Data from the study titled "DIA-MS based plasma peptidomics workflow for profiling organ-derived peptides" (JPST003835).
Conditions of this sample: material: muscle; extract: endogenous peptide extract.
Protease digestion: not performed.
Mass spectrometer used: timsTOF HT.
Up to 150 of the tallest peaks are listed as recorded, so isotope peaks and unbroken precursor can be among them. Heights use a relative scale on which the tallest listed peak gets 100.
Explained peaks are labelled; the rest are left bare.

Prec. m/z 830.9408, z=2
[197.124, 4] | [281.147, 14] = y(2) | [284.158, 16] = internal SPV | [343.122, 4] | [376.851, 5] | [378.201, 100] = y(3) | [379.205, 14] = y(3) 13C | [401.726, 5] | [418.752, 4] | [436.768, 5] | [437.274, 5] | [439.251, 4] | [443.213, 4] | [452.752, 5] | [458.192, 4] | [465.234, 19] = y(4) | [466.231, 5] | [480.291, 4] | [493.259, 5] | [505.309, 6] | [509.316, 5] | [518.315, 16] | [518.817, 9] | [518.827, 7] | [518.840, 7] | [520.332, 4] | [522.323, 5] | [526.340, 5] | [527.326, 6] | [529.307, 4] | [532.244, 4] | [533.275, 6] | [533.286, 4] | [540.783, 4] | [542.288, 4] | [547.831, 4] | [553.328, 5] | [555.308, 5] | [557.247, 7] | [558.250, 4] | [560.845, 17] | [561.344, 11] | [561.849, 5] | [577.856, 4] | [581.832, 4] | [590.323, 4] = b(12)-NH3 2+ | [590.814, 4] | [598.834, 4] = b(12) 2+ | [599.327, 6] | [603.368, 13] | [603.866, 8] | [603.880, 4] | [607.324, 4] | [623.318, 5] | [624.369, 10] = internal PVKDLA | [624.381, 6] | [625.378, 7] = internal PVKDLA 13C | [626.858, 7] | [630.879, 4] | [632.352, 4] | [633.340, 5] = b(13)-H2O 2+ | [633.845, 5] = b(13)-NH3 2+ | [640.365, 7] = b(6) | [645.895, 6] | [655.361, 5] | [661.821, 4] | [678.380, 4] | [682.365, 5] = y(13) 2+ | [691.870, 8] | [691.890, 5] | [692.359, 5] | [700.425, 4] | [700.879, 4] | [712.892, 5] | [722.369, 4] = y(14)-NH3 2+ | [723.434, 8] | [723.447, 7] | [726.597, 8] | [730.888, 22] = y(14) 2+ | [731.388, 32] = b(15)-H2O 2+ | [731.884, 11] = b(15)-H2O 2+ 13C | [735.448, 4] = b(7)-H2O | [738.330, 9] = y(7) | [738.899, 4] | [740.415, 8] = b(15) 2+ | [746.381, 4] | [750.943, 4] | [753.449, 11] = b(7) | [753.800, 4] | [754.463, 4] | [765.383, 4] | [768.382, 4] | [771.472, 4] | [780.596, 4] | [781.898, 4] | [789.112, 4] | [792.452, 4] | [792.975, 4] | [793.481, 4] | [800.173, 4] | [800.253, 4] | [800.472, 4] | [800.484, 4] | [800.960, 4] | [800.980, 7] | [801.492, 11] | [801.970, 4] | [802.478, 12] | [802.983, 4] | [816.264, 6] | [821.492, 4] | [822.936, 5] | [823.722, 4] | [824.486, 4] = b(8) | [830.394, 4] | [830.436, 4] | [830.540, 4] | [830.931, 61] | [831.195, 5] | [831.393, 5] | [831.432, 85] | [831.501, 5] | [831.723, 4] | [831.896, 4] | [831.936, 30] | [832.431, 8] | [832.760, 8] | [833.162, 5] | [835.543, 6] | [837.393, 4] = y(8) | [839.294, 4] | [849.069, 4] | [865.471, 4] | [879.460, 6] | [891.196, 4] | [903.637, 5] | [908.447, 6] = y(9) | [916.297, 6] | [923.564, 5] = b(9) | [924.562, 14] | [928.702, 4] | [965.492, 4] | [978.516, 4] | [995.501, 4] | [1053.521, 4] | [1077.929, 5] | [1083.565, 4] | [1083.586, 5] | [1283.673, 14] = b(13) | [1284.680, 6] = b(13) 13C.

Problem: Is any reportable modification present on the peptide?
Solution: The answer is no.

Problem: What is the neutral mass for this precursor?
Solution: A neutral mass of 1659.867 Da follows from (m/z − 1.00728) × 2.

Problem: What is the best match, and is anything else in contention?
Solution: SLPVKDLAVDSASPVY (confidence 0.99)

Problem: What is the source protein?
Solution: LIM domain-binding protein 3 (Ldb3, Q9JKS4), residues 228 to 243.

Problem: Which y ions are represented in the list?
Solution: y2, y3, y4, y7, y8, y9, y13 and y14.